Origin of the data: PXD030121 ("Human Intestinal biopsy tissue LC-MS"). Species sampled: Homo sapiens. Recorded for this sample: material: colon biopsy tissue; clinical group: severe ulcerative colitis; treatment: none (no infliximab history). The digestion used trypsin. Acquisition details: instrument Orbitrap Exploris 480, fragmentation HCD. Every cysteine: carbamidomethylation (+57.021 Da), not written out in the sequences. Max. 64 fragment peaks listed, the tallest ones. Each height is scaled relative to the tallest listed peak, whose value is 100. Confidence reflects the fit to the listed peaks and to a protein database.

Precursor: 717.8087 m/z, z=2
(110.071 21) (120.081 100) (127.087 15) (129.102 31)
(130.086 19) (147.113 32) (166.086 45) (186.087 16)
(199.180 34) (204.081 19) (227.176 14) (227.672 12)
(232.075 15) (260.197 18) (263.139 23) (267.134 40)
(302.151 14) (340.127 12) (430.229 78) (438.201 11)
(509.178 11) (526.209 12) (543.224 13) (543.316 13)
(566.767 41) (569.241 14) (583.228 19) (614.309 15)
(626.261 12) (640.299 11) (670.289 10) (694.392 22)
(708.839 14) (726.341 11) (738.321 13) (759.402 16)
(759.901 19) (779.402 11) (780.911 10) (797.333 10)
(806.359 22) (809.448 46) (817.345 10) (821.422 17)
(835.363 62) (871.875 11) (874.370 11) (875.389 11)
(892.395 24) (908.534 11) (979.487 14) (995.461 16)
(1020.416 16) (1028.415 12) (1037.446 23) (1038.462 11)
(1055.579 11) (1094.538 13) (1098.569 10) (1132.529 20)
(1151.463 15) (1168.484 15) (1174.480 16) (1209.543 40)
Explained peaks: 166.086 -> y(1)+ +F | 267.134 -> y(2)+ +T | 738.321 -> y(7)+ | 835.363 -> y(8)+ +P | 892.395 -> y(9)+ +G | 186.087 -> b(2)+ +GQ | 543.224 -> b(5)+ +GNW | 1037.446 -> b(11)+ | 1168.484 -> b(12)+ +M | 817.345 -> y(8)-H2O+ | 874.370 -> y(9)-H2O+ | 340.127 -> b(4)-NH3+ | 526.209 -> b(5)-NH3+ | 583.228 -> b(6)-NH3+ | 1020.416 -> b(11)-NH3+ | 1151.463 -> b(12)-NH3+ | 438.201 -> internal PPGGE | 569.241 -> internal PPGGEM | 120.081 -> immonium F
Peptide matches:
- GQGNWGPPGGEMTF (0.99)
Formula: C63H87N17O20S
Monoisotopic mass: 1433.6034 Da
Mass error: -0.4 ppm
Matched intensity: 36%
Bonds covered: 7 of 13
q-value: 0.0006
Measured neutral mass: 1433.603 Da
Peptide ends: one end was not made by the enzyme